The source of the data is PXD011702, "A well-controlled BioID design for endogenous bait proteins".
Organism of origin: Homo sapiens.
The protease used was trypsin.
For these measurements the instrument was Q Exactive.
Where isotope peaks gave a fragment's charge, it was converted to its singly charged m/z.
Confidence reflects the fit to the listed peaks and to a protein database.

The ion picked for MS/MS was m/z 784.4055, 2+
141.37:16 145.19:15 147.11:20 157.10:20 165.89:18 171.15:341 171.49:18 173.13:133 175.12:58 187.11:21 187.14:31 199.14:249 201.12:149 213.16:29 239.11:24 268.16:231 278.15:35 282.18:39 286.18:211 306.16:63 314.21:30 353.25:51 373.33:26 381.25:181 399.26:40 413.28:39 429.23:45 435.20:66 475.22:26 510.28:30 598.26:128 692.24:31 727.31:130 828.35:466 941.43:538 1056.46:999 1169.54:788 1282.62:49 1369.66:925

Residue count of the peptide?
Number of residues: 13.

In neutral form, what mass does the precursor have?
1566.796 Da, where the mass equals 2 times (m/z − 1.00728).

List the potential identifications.
1) VVSLLDLTEYEMR - very high, 99%

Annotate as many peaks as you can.
1056.46: y8
1369.66: y11
1169.54: y9
941.43: y7
828.35: y6
171.15: a2
199.14: b2
268.16: b3-H2O
286.18: b3
381.25: b4-H2O
201.12: internal SL
173.13: internal SL-CO
727.31: y5
598.26: y4
435.20: y3
306.16: y2
175.12: y1
1282.62: y10
429.23: internal SLLD
399.26: b4
413.28: internal VSLL
314.21: internal SLL
187.11: internal VS